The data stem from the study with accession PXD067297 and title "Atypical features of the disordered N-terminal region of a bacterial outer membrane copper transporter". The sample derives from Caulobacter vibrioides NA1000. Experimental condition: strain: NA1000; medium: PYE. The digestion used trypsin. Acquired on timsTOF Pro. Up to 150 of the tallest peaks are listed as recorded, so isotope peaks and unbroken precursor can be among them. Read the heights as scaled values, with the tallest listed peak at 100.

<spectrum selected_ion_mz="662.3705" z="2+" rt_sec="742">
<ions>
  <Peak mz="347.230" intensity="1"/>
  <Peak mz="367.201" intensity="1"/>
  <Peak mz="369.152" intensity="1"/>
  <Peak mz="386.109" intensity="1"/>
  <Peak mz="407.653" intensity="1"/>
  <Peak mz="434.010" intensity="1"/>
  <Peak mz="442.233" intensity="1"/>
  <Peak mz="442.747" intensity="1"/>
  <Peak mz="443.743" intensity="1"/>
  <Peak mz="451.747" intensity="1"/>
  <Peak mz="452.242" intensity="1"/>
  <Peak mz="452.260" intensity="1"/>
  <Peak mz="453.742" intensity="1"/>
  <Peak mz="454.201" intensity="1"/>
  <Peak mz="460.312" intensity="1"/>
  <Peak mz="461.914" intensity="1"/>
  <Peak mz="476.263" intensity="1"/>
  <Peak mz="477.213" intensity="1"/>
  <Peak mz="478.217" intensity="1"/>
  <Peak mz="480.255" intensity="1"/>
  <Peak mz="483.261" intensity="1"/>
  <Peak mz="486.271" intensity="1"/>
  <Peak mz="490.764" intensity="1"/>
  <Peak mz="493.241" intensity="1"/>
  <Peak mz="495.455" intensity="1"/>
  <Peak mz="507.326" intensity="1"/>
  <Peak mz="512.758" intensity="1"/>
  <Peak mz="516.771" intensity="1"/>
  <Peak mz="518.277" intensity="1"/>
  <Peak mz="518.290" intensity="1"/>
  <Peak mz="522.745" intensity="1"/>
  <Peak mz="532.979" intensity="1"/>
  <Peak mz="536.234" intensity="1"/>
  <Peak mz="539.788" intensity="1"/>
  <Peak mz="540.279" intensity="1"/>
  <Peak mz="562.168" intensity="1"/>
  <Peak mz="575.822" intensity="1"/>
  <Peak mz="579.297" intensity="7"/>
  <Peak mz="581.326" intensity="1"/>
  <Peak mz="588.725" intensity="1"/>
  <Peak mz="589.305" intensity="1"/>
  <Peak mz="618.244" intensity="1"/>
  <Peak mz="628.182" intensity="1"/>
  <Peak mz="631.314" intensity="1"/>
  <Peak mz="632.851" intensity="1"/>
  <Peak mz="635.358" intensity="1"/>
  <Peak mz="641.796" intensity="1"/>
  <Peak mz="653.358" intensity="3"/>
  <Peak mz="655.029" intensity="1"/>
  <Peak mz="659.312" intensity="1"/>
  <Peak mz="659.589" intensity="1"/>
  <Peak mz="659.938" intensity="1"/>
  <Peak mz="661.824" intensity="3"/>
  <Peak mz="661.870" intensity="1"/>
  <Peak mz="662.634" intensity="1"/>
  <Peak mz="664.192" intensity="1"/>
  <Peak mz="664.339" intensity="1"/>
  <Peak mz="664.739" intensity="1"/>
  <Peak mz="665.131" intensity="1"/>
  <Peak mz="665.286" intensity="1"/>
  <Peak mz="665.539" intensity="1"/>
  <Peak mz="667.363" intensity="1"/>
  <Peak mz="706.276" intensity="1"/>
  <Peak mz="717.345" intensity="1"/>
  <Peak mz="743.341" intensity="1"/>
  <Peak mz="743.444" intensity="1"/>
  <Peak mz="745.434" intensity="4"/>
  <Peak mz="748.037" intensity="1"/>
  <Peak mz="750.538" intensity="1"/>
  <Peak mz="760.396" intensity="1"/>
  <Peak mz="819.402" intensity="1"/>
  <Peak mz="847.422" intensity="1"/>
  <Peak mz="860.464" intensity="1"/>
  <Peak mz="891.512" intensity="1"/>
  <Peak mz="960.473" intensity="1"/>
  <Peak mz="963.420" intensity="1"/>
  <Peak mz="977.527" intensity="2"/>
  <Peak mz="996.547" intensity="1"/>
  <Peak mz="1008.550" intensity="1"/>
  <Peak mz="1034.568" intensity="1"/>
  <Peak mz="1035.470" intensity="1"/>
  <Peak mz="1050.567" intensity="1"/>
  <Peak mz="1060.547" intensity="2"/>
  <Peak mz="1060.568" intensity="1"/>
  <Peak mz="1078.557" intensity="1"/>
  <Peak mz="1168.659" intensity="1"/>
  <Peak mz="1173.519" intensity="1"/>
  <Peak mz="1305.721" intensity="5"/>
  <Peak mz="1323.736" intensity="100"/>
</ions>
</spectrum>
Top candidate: RVAHDPSTLTVK - 0.90
Mods: none
Chemical formula: C57H98N18O18
Calculated mass: 1322.7306 Da
Intensity explained: 74%
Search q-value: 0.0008
Protein match: 2-oxoacid ferredoxin oxidoreductase Vor (vor, A0A0H3CCR2)
Species: Caulobacter vibrioides
Order not fixed by the main ion series: R1-H4, P6-T8, V11-K12
Peaks accounted for: y3 = 347.230, y4 = 460.312, b9-H2O^2 = 480.255, y9-NH3^2 = 490.764, b10^2 = 539.788, b5 = 579.297, prec-H2O^2 = 653.358, y7 = 745.434, b8-NH3 = 847.422, y8 = 860.464, b9-NH3 = 960.473, b9 = 977.527, y10-H2O = 1050.567, b10-H2O = 1060.547, b10 = 1078.557, prec = 1323.736